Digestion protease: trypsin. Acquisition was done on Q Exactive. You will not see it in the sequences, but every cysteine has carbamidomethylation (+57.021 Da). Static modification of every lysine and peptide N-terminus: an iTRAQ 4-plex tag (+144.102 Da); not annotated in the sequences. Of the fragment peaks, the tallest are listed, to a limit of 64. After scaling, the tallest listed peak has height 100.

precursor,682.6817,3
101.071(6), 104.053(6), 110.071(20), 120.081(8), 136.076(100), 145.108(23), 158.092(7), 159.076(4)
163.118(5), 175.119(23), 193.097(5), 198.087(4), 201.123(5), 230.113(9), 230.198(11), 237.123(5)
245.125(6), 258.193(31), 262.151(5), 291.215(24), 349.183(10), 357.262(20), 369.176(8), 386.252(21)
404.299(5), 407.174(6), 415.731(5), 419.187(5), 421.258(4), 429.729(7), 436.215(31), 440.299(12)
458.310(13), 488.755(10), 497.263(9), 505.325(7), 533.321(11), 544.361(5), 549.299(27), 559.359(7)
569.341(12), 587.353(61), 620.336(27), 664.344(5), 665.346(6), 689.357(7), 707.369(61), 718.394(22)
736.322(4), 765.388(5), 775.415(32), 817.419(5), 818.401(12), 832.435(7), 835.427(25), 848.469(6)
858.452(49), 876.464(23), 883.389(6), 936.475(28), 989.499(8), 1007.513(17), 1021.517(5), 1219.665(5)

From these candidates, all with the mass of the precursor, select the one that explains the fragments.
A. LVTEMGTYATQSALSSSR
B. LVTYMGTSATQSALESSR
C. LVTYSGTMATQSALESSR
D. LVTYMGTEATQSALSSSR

A. b and y ions matched: 17 for A, 6 for B, 6 for C and 13 for D.

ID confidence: almost certain, 99%
Fragment ions: 175.119 y1 +R | 262.151 y2 +S | 349.183 y3 +S | 436.215 y4 +S | 549.299 y5 +L | 620.336 y6 +A | 707.369 y7 +S | 835.427 y8 +Q | 936.475 y9 +T | 1007.513 y10 +A | 258.193 b1 +L | 357.262 b2 +V | 458.310 b3 +T | 587.353 b4 +E | 718.394 b5 +M | 775.415 b6 +G | 876.464 b7 +T | 158.092 y1-NH3 | 245.125 y2-NH3 | 419.187 y4-NH3 | 689.357 y7-H2O | 817.419 y8-H2O | 818.401 y8-NH3 | 989.499 y10-H2O | 440.299 b3-H2O | 569.341 b4-H2O | 858.452 b7-H2O | 1021.517 b8-H2O | 230.198 a1 | 559.359 a4 | 848.469 a7 | 159.076 internal GT | 201.123 internal VT | 230.113 internal TQ | 101.071 Imm-Q | 104.053 Imm-M | 136.076 Imm-Y | 145.108 tag ion